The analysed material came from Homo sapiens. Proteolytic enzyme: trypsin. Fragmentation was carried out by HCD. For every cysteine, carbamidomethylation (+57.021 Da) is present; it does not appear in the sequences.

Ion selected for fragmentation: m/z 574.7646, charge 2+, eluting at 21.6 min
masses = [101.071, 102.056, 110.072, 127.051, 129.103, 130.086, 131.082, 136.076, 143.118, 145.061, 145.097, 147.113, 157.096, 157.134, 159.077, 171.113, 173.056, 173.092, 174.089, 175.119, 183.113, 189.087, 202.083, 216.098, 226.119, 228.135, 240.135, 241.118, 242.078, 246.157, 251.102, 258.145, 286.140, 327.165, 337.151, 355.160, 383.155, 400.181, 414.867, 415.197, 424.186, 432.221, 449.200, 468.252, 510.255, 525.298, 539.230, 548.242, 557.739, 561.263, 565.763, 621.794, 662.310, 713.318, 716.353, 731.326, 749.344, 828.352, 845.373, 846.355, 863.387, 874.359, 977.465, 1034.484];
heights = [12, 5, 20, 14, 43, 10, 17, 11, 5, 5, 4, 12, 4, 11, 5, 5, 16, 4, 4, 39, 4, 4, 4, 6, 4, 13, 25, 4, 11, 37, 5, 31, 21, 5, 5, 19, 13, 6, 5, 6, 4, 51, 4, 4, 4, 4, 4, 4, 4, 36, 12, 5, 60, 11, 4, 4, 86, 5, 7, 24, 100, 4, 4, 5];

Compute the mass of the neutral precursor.
M = (m/z − 1.00728) × 2 = 1147.515 Da.

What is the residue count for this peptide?
Residue count: 11.

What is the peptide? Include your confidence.
* N(deam)GLNSTEGEAR, very high

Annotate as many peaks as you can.
175.119 [y1] | 246.157 [y2] | 432.221 [y4] | 561.263 [y5] | 662.310 [y6] | 749.344 [y7] | 863.387 [y8] | 173.056 [b2] | 286.140 [b3] | 400.181 [b4] | 415.197 [y4-NH3] | 731.326 [y7-H2O] | 845.373 [y8-H2O] | 846.355 [y8-NH3] | 383.155 [b4-NH3] | 145.061 [a2] | 258.145 [a3] | 565.763 [precursor-H2O²⁺] | 143.118 [int GL-CO] | 171.113 [int GL] | 174.089 [int NS-CO] | 189.087 [int ST] | 202.083 [int NS] | 228.135 [int LN] | 102.056 [imm. E]

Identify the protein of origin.
BTB/POZ domain-containing protein KCTD3 (KCTD3, Q9Y597), residues 150 to 160.

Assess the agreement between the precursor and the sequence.
Calc. m/z 574.7625, error +3.6 ppm.